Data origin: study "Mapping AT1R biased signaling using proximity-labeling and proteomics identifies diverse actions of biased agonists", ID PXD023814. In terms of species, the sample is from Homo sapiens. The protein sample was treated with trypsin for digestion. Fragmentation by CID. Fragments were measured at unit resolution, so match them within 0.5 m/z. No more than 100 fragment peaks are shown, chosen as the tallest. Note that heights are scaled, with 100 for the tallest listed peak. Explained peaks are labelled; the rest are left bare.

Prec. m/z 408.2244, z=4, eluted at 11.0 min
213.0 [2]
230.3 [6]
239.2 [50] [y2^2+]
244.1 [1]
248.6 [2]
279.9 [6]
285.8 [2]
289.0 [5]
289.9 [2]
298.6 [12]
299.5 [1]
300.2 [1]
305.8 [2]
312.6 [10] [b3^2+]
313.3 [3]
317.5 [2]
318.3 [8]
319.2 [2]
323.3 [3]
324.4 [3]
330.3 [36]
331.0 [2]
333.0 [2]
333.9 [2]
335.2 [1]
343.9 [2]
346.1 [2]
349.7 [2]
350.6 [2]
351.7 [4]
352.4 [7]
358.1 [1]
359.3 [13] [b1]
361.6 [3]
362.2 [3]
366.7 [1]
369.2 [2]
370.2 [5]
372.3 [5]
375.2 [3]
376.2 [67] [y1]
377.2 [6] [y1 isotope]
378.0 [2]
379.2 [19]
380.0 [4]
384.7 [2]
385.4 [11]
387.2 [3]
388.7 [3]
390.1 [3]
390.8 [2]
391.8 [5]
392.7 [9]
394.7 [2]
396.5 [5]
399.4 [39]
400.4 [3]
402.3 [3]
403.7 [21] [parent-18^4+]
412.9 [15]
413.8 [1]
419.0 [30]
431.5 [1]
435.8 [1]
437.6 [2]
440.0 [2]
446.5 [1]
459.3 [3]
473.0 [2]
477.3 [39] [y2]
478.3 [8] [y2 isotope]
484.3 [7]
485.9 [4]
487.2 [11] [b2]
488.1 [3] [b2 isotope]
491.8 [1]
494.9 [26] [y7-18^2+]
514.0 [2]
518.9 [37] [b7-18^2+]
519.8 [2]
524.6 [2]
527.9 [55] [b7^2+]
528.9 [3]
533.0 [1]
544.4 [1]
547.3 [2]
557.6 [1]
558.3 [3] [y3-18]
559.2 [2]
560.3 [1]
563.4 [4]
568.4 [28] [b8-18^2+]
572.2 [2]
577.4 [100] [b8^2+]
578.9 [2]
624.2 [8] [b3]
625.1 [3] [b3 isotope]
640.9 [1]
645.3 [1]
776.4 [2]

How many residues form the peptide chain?
10 residues in total.

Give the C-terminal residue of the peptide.
Residue: lysine (K).

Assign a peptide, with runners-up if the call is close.
(tmt)-EQHPDMSVTK(tmt)
Chance of being right: 99%
Next best: n/a